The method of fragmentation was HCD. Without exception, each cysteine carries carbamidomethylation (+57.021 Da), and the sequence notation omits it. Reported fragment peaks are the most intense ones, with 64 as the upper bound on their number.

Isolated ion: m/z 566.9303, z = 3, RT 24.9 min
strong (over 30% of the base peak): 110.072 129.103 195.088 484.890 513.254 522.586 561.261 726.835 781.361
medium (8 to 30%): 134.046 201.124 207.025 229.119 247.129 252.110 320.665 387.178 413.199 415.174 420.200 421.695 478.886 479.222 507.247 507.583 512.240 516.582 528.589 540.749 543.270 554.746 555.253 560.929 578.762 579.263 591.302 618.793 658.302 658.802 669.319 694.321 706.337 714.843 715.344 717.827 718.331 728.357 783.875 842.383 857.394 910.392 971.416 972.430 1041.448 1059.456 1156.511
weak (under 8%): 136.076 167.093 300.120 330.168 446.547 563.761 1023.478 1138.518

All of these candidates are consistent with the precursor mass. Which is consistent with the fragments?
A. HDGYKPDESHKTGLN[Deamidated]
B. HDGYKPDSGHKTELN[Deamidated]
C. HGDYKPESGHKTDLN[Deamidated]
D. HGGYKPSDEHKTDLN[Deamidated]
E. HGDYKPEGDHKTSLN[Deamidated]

Selected: D, HGGYKPSDEHKTDLN[Deamidated]. Matched b and y fragment ions: 4 for A, 4 for B, 11 for C, 22 for D and 5 for E.

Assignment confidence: 99%
Marked peaks:
110.072: Imm-H
134.046: y1
136.076: Imm-Y
167.093: a2
195.088: b2
229.119: y2-H2O
247.129: y2
252.110: b3
300.120: PSD internal
320.665: b6++
330.168: TDL internal
387.178: a4
415.174: b4
420.200: y7-H2O++
421.695: b8++
543.270: b5
554.746: b10++
560.929: precursor-H2O+++
561.261: precursor-NH3+++
578.762: y10++
579.263: y10++ M+1
591.302: y5
618.793: b11++
669.319: b12++
694.321: PSDEHK internal
715.344: y12-H2O++
717.827: b13-H2O++
718.331: b13-H2O++ M+1
726.835: b13++
728.357: y6
781.361: y14++
842.383: b8
857.394: y7
971.416: b9
972.430: y8
1041.448: y9-H2O
1059.456: y9
1138.518: y10-H2O
1156.511: y10